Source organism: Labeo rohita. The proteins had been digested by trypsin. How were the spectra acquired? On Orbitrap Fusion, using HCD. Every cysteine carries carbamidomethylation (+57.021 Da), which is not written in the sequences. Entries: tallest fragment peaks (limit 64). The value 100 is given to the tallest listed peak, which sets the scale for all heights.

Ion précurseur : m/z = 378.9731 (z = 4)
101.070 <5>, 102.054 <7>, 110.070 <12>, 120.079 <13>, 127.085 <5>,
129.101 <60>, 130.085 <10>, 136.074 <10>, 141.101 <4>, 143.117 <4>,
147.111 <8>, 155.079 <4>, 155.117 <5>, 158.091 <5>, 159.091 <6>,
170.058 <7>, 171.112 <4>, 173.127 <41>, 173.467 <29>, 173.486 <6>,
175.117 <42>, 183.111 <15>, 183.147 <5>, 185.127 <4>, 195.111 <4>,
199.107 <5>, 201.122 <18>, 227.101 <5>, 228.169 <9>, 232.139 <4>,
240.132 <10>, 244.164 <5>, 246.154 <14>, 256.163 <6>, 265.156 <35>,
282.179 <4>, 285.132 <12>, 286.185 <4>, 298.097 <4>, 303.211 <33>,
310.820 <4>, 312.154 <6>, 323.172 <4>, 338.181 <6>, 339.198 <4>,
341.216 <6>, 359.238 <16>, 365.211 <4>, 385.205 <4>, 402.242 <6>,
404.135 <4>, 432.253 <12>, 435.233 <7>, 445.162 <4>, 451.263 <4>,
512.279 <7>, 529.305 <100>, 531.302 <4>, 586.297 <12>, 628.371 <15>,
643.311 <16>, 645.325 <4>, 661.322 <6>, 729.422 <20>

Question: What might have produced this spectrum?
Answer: VKVETQVTVPEKR
Chance of being right: 0.99
Next best: -

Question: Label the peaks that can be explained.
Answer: [(101.070, "Q immonium"), (102.054, "E immonium"), (155.117, "b3-H2O++"), (158.091, "y1-NH3"), (175.117, "y1"), (228.169, "b2"), (265.156, "y4++"), (286.185, "y2-NH3"), (303.211, "y2"), (365.211, "y6++"), (432.253, "y3"), (512.279, "y4-NH3"), (529.305, "y4"), (628.371, "y5"), (729.422, "y6")]

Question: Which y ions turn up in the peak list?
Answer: y1, y2, y3, y4, y5 and y6.

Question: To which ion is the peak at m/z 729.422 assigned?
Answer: It is y6 at m/z 729.422: the last 6 residues (TVPEKR), charge 1+.

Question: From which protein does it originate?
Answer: Core histone macro (ROHU_021926, A0A498N2P6), residues 122 to 134.

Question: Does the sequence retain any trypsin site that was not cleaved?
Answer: n = 2; after K2 and K12.